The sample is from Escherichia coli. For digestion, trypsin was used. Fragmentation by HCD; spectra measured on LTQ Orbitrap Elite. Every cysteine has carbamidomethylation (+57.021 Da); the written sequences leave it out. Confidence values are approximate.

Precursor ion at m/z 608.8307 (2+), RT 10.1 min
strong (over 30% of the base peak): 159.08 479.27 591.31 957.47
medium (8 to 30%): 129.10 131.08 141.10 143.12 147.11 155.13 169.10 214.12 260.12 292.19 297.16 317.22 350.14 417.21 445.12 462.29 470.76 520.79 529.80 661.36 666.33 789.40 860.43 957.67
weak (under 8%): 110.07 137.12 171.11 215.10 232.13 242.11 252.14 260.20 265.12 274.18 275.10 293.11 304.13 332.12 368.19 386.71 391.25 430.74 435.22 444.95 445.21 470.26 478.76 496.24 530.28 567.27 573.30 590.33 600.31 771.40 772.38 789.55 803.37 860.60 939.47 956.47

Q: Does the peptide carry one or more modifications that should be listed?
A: The answer is yes: a heavy SILAC label on K12.

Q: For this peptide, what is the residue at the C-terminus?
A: Lysine, symbol K.

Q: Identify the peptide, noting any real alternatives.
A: SATPAQAQAVHK[+8.0142]
ID confidence: very strong, 99%

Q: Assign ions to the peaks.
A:
* 155.13 = y1
* 292.19 = y2
* 391.25 = y3
* 462.29 = y4
* 430.74 = y8(2+)
* 479.27 = y9(2+)
* 529.80 = y10(2+)
* 159.08 = b2
* 260.12 = b3
* 137.12 = y1-18
* 274.18 = y2-18
* 386.71 = y7-17(2+)
* 470.76 = y9-17(2+)
* 520.79 = y10-18(2+)
* 242.11 = b3-18
* 131.08 = a2
* 232.13 = a3
* 141.10 = int(PA-28)
* 143.12 = int(AV-28)
* 169.10 = int(PA)
* 171.11 = int(AV)
* 297.16 = int(PAQ)
* 368.19 = int(PAQA)
* 110.07 = immonium H